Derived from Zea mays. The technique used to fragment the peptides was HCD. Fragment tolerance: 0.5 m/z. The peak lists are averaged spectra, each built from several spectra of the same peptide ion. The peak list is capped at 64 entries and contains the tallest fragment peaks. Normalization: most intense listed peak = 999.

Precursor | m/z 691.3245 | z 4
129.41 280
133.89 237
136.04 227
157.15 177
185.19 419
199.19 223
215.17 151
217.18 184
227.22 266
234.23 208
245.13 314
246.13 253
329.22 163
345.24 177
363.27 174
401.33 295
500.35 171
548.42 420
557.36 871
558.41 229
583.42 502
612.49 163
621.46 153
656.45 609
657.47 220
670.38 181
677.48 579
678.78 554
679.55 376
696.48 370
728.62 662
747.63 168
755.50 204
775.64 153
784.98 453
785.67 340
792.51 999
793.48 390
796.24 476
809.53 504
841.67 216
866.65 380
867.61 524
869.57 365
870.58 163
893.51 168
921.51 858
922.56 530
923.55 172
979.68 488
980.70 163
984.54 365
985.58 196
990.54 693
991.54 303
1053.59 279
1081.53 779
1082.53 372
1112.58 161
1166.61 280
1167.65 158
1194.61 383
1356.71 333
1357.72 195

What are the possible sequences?
1) RLMFEDEC[Carbamidomethyl]ILVDEQDNVVGHESK: 99%

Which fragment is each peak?
b2 2+ = 136.04 | y2-NH3 = 217.18 | y2 = 234.23 | y3-H2O = 345.24 | y3 = 363.27 | b3 = 401.33 | y4 = 500.35 | b4 = 548.42 | y5 = 557.36 | y5 M+1 = 558.41 | y11-H2O 2+ = 612.49 | y11 2+ = 621.46 | y6 = 656.45 | y6 M+1 = 657.47 | b5 = 677.48 | y12 2+ = 678.78 | y18 3+ = 696.48 | y13 2+ = 728.62 | y7 = 755.50 | y14 2+ = 784.98 | b6 = 792.51 | b6 M+1 = 793.48 | y15 2+ = 841.67 | y8 = 869.57 | y8 M+1 = 870.58 | a7 = 893.51 | b7 or y16 2+ = 921.51 | y9 = 984.54 | y9 M+1 = 985.58 | a8 = 1053.59 | b8 = 1081.53 | b8 M+1 = 1082.53 | y10 = 1112.58 | a9 = 1166.61 | b9 = 1194.61 | y12 = 1356.71 | y12 M+1 = 1357.72

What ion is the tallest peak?
At m/z 792.51: b6, corresponding to the first 6 residues (RLMFED), charge 1+.

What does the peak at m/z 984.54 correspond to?
The signal at m/z 984.54 is annotated y9: the last 9 residues (DNVVGHESK), charge 1+.